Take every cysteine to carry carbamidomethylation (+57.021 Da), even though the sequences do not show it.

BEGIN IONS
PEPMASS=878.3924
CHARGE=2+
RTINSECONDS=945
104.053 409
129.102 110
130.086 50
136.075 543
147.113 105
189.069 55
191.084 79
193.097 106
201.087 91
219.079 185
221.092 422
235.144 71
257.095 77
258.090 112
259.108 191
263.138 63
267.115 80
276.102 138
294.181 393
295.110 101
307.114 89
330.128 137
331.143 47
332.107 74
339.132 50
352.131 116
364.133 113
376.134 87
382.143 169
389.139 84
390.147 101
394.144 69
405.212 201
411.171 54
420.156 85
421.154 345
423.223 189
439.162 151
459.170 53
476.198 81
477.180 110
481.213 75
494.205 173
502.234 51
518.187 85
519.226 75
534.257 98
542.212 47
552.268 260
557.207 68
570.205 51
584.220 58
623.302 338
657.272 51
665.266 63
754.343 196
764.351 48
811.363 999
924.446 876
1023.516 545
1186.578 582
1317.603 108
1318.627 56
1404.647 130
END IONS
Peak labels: Imm-M (104.053); y(1)-H2O (129.102); y(1)-NH3 (130.086); Imm-Y (136.075); y(1) (147.113); int. GM (189.069); int. MS-CO (191.084); a(2) (193.097); int. AE (201.087); int. MS (219.079); b(2) (221.092); int. YV-CO (235.144); int. GMS-H2O (258.090); int. YV (263.138); int. MY-CO (267.115); int. GMS (276.102); y(2) (294.181); int. MY (295.110); int. AEE (330.128); b(3) (352.131); int. SMY-H2O (364.133); int. SMY (382.143); y(3)-H2O (405.212); a(4) (411.171); b(4)-H2O (421.154); y(3) (423.223); b(4) (439.162); int. SMYV (481.213); y(4)-H2O (534.257); a(5) (542.212); y(4) (552.268); b(5) (570.205); y(5) (623.302); y(6) (754.343); y(7) (811.363); y(8) (924.446); y(9) (1023.516); y(10) (1186.578); y(12) (1404.647)
Best hit: YGMSMYVLGMAEEFK
Match confidence: very strong
Elemental formula: C79H118N16O23S3
Precursor error: -0.9 ppm
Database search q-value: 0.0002
Measured neutral mass: 1754.770 Da
Order not fixed by the main ion series: Y1-G2

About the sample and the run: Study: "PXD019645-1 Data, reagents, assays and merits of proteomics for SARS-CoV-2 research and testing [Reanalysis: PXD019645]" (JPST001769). Digestion was done with trypsin. These spectra were measured on Orbitrap Fusion Lumos.